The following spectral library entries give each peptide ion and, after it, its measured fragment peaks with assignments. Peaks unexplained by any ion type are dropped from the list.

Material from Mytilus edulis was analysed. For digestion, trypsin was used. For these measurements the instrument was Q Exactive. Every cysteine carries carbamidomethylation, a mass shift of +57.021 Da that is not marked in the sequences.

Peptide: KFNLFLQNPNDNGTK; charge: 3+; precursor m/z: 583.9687
129.102	221	y1-H2O
147.112	132	y1
242.149	70	internal-LQ
305.180	86	y3
373.177	270	y7^2
375.201	213	internal-FNL
419.224	222	y4
475.301	72	a4
486.272	97	b4-NH3
503.297	251	b4
534.251	209	y5
622.372	142	a5
631.266	92	y6-NH3
633.340	132	b5-NH3
648.289	305	y6
650.364	480	b5
727.333	80	y7-H2O
728.318	157	y7-NH3
735.454	110	a6
745.344	999	y7
763.449	239	b6
859.386	209	y8
891.509	113	b7
Probability correct: 0.99

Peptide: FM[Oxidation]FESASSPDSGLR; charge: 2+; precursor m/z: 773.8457
120.081	597	immonium F
167.081	105	internal-SP-H2O
175.119	400	y1
185.092	81	internal-SP
231.112	183	b2-CH4SO
295.110	475	b2
432.258	531	y4
627.308	190	y6-NH3
644.334	277	y6
731.366	296	y7
976.463	940	y10
1105.508	488	y11
1252.578	999	y12
Probability correct: 0.99

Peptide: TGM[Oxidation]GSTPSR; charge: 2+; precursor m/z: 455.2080
74.060	346	a1
159.076	160	b2
359.203	555	y3
423.206	154	prec-CH4SO^2
460.254	145	y4
547.284	161	y5
604.305	999	y6
Probability correct: 0.99

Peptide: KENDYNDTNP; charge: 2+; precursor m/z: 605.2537
84.045	89	immonium E-H2O
84.081	496	immonium K-NH3
87.056	172	immonium N
102.055	46	immonium E
116.071	999	y1
136.075	527	immonium Y
212.103	48	y2-H2O
213.086	89	y2-NH3
230.114	96	y2
240.133	136	b2-H2O
258.144	130	b2
372.185	47	b3
487.213	180	b4
650.270	122	b5
764.315	114	b6
879.344	197	b7
Probability correct: 0.99